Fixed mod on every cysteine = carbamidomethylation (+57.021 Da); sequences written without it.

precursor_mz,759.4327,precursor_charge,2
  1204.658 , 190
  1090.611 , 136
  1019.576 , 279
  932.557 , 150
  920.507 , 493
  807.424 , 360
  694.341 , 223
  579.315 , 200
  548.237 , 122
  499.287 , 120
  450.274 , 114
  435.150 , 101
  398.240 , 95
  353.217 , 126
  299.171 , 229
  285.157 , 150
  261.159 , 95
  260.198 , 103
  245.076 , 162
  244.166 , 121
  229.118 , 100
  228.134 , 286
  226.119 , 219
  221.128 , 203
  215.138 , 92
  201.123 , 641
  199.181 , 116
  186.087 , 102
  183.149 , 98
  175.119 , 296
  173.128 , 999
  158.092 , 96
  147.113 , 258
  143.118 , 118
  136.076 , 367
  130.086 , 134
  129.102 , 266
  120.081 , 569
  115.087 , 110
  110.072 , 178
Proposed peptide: SILNAVILDEW(+3.99)LK (probable, 90%)
Molecular formula: C70H116N16O21
Theoretical neutral mass: 1516.8501 Da
Precursor mass error: +0.5 ppm
Intensity explained: 68%
Bonds covered: 11 of 12
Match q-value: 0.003
Precursor neutral mass: 1516.851 Da
Peak identities: 173.13: a(2), 201.12: b(2), 920.51: y(7), 807.42: y(6), 228.13: LN internal, 1019.58: y(8), 129.10: y(1)-H2O, 147.11: y(1), 299.17: LNA internal, 694.34: y(5), 579.32: y(4), 1204.66: y(10), 245.08: DE internal, 285.16: NAV internal, 1090.61: y(9), 130.09: y(1)-NH3, 548.24: LDEW(+3.99) internal, 499.29: b(5), 450.27: y(3), 260.20: y(2), 186.09: NA internal, 435.15: DEW(+3.99) internal, 229.12: LD internal, 158.09: NA-CO internal, 398.24: LNAV internal

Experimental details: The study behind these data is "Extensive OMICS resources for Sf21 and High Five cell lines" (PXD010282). Species in the dataset: Spodoptera frugiperda and Trichoplusia ni. Recorded for this sample: strain: Sf21; material: cells; extract: tryptic peptides, high pH reversed-phase prefractionated; method: MaxQuant Andromeda peak list, HCD FTMS. Cleavage enzyme: trypsin. Fragment peaks have been charge-reduced to 1+ wherever their charge could be determined.